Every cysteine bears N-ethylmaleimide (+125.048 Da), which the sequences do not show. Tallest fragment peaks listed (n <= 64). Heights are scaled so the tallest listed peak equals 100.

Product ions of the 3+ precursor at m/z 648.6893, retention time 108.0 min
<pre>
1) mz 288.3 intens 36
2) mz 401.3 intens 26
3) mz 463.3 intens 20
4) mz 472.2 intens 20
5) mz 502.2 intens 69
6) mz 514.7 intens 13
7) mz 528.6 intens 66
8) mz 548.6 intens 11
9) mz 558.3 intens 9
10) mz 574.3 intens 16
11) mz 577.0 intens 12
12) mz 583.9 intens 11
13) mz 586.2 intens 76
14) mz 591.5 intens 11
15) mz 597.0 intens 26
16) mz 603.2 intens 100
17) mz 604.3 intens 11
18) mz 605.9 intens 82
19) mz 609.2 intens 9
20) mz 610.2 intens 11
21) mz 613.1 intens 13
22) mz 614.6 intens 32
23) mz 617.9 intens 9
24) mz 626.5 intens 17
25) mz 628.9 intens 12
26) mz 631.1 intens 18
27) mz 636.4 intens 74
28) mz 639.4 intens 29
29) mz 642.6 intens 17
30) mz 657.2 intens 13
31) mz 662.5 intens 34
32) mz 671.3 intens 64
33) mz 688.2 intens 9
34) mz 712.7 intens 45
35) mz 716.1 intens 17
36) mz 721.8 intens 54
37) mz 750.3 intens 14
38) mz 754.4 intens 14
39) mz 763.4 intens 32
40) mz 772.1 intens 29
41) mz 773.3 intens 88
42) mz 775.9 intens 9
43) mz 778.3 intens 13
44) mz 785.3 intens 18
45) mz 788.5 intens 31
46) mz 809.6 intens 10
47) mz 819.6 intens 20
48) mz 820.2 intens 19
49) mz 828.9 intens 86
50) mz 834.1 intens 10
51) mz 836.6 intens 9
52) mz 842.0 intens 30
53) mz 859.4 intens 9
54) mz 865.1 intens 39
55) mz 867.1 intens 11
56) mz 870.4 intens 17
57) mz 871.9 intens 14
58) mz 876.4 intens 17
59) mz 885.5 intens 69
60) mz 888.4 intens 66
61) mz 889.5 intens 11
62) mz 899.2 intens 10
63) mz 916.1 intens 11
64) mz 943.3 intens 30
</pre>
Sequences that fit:
  NYIHTGVSAIDGLTTLIR	99%
Elemental formula: C86H142N24O27
Monoisotopic mass: 1943.0476 Da
Mass error: -0.8 ppm
Intensity explained: 50%
Bonds covered: 11 of 17
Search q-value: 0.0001
Order not fixed by the main ion series: N1-Y2, I3-V7, S8-A9
Explained peaks:
| m/z | ion |
|---|---|
| 401.3 | y3 |
| 502.2 | y4 |
| 603.2 | y5 |
| 773.3 | y7 |
| 888.4 | y8 |
| 834.1 | y16^2 |
| 785.3 | b7 |
| 943.3 | b9 |
| 472.2 | b9^2 |
| 528.6 | b10^2 |
| 586.2 | b11^2 |
| 614.6 | b12^2 |
| 671.3 | b13^2 |
| 721.8 | b14^2 |
| 828.9 | b16^2 |
| 885.5 | b17^2 |
| 870.4 | y8-H2O |
| 604.3 | y5 M+1 |
| 889.5 | y8 M+1 |

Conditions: Cleaved with trypsin. For these measurements the instrument was Orbitrap Fusion Lumos and fragmentation was done by CID. Fragment tolerance: 0.5 m/z.